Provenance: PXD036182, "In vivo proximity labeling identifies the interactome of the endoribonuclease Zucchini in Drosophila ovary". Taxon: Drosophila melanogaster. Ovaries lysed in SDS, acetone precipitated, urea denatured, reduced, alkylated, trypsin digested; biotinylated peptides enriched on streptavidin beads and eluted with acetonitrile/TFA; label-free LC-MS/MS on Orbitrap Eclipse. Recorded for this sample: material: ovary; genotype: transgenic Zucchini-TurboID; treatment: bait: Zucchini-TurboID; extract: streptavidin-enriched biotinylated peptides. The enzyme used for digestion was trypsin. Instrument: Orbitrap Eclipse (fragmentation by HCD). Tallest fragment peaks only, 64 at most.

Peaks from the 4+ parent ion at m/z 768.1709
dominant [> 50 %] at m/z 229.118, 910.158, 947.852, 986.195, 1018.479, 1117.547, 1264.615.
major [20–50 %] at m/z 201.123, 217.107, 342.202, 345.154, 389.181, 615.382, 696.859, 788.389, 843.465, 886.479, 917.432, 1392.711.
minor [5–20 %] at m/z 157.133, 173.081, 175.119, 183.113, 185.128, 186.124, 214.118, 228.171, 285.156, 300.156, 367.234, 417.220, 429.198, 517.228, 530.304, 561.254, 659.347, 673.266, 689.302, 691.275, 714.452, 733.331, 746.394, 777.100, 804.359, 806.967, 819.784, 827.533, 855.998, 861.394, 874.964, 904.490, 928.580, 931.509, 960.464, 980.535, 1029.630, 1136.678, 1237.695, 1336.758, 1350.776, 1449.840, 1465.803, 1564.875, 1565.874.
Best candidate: IDLAEAQPRTIISGLVKFVTEEELNQR (99%)
Elemental formula: C135H225N37O44; Theoretical neutral mass: 3068.6506 Da; Precursor error: +1.3 ppm; Share of listed intensity explained: 66%; Bond coverage: 21 of 26; Organism: Drosophila melanogaster; Order not fixed by the main ion series: P8-I11, S13-G14, N25-Q26
Marked peaks: 175.12 is y(1); 417.22 is y(3); 530.30 is y(4); 659.35 is y(5); 788.39 is y(6); 917.43 is y(7); 1018.48 is y(8); 1117.55 is y(9); 1264.62 is y(10); 1392.71 is y(11); 696.86 is y(11)^2+; 746.39 is y(12)^2+; 874.96 is y(15)^2+; 931.51 is y(16)^2+; 777.10 is y(20)^3+; 819.78 is y(21)^3+; 843.47 is y(22)^3+; 886.48 is y(23)^3+; 910.16 is y(24)^3+; 947.85 is y(25)^3+; 986.20 is y(26)^3+; 229.12 is b(2); 342.20 is b(3); 1465.80 is b(14); 201.12 is a(2); 157.13 is internal-LA-CO; 185.13 is internal-LA; 228.17 is internal-VK; 300.16 is internal-DLA; 429.20 is internal-DLAE